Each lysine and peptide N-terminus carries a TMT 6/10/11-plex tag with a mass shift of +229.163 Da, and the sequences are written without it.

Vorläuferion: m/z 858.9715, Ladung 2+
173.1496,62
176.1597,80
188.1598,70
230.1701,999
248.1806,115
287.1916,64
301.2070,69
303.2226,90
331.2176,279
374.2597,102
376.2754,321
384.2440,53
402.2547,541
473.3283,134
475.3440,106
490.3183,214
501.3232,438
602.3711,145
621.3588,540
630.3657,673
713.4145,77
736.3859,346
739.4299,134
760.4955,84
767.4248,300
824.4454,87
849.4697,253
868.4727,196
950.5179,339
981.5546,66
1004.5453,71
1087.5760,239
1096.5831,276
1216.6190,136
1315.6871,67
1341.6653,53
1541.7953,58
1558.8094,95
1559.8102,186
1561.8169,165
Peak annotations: y1 +K at 376.2754 | y2 +N at 490.3183 | y3 +M at 621.3588 | y4 +D at 736.3859 | y5 +I at 849.4697 | y6 +T at 950.5179 | y7 +H at 1087.5760 | y8 +E at 1216.6190 | y9 +V at 1315.6871 | b1 +T at 331.2176 | b2 +A at 402.2547 | b3 +V at 501.3232 | b4 +E at 630.3657 | b5 +H at 767.4248 | b6 +T at 868.4727 | b7 +I at 981.5546 | b8 +D at 1096.5831 | b10 +MN at 1341.6653 | b2-H2O at 384.2440 | a1 at 303.2226 | a2 at 374.2597 | a3 at 473.3283 | a4 at 602.3711 | a5 at 739.4299 | intact tag at 230.1701
Candidates, best first:
  TAVEHTIDMNK (confidence 99%)
PTMs: only the fixed ones
Molecular formula: C68[13C]8H127N17[15N]2O23S
Calculated mass: 1715.9282 Da
Matched intensity: 83%
Bond coverage: 10 of 10
Residues the ladder does not order: none

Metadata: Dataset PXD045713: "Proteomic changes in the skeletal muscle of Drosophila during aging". This sample is of Drosophila melanogaster origin. Recorded for this sample: run type: fraction series; strain: w1118; material: thorax (skeletal muscle), male; mixed conditions: age 1 week and 8 weeks; fraction: 13. Digestion of the proteins employed trypsin. Measured on Orbitrap Fusion (HCD).